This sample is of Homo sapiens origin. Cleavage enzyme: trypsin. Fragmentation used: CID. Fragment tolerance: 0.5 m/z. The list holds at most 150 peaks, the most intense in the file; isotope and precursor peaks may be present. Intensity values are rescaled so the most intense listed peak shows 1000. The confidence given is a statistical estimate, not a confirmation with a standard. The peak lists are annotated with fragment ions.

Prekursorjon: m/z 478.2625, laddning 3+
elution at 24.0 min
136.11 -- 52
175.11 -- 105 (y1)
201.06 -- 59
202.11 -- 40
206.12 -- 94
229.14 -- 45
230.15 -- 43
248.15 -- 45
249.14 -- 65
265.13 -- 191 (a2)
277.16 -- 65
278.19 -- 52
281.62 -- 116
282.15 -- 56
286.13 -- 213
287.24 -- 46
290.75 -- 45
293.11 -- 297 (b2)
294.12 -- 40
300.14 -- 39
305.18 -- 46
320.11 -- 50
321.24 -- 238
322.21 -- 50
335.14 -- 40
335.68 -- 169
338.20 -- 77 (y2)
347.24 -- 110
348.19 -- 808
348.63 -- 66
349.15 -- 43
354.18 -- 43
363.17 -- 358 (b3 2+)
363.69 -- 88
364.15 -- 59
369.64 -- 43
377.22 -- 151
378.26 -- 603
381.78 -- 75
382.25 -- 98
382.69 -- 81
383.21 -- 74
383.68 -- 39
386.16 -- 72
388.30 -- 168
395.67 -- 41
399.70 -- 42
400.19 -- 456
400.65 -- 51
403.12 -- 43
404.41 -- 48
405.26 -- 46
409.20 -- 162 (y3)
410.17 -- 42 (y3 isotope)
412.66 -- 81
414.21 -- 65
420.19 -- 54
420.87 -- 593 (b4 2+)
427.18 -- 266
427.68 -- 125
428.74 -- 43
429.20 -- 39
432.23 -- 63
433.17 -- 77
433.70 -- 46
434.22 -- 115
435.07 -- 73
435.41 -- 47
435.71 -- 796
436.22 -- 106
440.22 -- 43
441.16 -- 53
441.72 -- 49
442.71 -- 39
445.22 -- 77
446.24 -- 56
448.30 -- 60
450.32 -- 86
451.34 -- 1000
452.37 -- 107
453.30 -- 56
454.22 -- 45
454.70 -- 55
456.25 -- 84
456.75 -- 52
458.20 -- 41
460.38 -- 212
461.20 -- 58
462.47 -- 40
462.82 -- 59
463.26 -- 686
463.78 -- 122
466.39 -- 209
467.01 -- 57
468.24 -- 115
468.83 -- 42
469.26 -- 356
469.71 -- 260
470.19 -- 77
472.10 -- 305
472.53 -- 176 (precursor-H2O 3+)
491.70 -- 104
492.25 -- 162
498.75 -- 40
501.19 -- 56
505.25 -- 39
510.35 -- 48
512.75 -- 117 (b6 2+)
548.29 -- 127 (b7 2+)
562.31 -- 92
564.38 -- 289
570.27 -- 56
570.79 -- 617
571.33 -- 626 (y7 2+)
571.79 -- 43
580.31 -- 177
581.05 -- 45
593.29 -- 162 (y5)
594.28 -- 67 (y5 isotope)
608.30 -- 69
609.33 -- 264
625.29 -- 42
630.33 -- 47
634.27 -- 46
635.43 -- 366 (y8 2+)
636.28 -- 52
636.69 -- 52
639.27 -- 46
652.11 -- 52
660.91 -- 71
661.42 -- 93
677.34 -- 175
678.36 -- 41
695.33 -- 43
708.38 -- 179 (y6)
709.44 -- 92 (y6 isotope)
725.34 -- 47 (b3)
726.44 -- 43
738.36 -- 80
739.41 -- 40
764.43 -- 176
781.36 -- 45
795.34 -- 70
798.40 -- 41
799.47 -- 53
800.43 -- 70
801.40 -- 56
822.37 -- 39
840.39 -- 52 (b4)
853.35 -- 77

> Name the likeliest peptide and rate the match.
{"YEK[+304.2071]DIAAYR": 0.99}

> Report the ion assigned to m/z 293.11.
That peak, m/z 293.11, is b2: the first 2 residues (YE), charge 1+.

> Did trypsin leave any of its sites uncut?
Missed sites: 1, after K3.

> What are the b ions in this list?
b2, b3, b4, b6 and b7.